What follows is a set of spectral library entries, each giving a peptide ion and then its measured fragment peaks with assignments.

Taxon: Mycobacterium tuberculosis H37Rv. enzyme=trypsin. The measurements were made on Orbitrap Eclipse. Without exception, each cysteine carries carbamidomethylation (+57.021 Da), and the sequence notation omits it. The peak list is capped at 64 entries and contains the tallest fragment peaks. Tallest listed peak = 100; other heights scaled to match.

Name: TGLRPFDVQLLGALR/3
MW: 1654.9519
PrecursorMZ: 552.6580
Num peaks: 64
120.081 19 Imm-F
129.102 10
130.086 5
136.075 12
147.113 5
155.081 7
157.133 18 AL-CO internal
175.119 25 y1+
181.659 19
185.129 7 AL internal
185.165 16
197.128 7
199.180 9
201.124 6
213.161 5
217.132 6
228.135 6 VQ internal
242.149 10 QL internal
288.204 7 y2+
330.191 24
351.187 6
352.190 11
359.240 10 y3+
365.203 6
366.205 10
370.201 9
376.744 7
383.212 8
384.216 12
394.209 15 b7++
398.233 6
416.262 100 y4+
428.257 7
429.745 14
432.219 8
443.744 19 b8++
452.256 6
460.236 11
465.282 9
472.326 8
479.255 8
507.772 11 b9++
529.347 85 y5+
535.295 13
564.337 8
587.353 12
632.329 7
642.320 6
642.431 60 y6+
658.388 20
728.342 8
729.428 17
749.454 6 y13++
753.462 13 y7-NH3+
770.487 21 y7+
787.412 88 b7+
797.381 12
860.455 7
886.481 34 b8+
986.549 8 a9+
1007.496 11
1014.539 46 b9+
1127.625 10 b10+
1128.634 11 b10+ M+1
P(correct): 99%

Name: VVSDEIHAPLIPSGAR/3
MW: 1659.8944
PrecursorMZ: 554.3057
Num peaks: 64
110.071 20 Imm-H
120.081 16
127.087 18
129.102 16
136.076 29
138.055 17
147.113 9
157.133 39
171.149 51 a2+
175.119 35 y1+
181.658 9
183.150 8
185.128 30
199.144 12 b2+
199.181 8
201.124 8
209.104 19
214.119 8
223.108 24
244.134 13 y5++
249.160 8
254.151 9
272.162 10
281.123 8
330.192 18
332.110 17 SDE internal
390.209 8 y4+
445.291 10
487.264 58 y5+
517.309 12
543.291 8
545.788 10
560.317 37
582.257 18
630.396 16
653.292 20
656.373 13
673.401 42
691.416 14
692.417 26
700.373 10
731.886 17 y14++
752.381 12
781.416 13 y15++
793.458 15 y8-NH3+
799.437 10
810.485 100 y8+
836.466 16
848.504 16
851.431 10 b8+
863.426 11
880.486 42
881.510 54 y9+
888.514 27
899.464 9
906.473 27
907.464 9
923.497 48
935.541 11
951.533 10
970.495 9
977.504 10
994.533 18
1018.583 17 y10+
P(correct): 99%